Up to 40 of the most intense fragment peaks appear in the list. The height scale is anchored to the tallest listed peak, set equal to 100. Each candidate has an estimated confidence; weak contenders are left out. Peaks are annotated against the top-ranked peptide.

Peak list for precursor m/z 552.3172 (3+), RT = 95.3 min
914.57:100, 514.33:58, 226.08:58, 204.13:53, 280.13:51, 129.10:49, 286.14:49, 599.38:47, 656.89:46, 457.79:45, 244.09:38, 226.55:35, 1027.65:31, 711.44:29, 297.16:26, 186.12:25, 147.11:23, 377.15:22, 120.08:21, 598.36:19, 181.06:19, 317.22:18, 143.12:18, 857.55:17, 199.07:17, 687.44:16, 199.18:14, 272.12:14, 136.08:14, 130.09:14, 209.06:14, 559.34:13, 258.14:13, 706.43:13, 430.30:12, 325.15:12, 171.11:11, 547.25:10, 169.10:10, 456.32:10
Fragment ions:
* 129.10 = y1-H2O
* 130.09 = y1-NH3
* 143.12 = int. GL-CO
* 147.11 = y1
* 171.11 = int. GL
* 186.12 = y2-H2O
* 204.13 = y2
* 226.08 = b2-H2O
* 244.09 = b2
* 258.14 = int. KE
* 272.12 = int. VDG
* 286.14 = int. DGL
* 317.22 = y3
* 325.15 = b3-H2O
* 430.30 = y4
* 457.79 = y9^2+
* 514.33 = y10^2+
* 559.34 = y5
* 599.38 = y12^2+
* 656.89 = y13^2+
* 687.44 = y6
* 706.43 = y14^2+
* 857.55 = y8
* 914.57 = y9
* 1027.65 = y10
Possible peptides:
  ENVDGLIGGLKEILGK, probability 0.99
Calculated monoisotopic mass: 1653.9301 Da
Explained intensity: 72%
Cleavages seen: 12 of 15
Protein's organism: Fervidobacterium pennivorans
Observed mass: 1653.930 Da

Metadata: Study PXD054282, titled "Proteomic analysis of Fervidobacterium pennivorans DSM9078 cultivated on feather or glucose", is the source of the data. The sample was obtained from Fervidobacterium pennivorans DSM 9078. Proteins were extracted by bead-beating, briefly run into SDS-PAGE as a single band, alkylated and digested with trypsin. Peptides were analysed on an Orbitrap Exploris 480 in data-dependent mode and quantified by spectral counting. Conditions of this sample: strain: DSM 9078; genome: CP003260. The enzyme used for digestion was trypsin. Spectra were acquired on Orbitrap Exploris 480.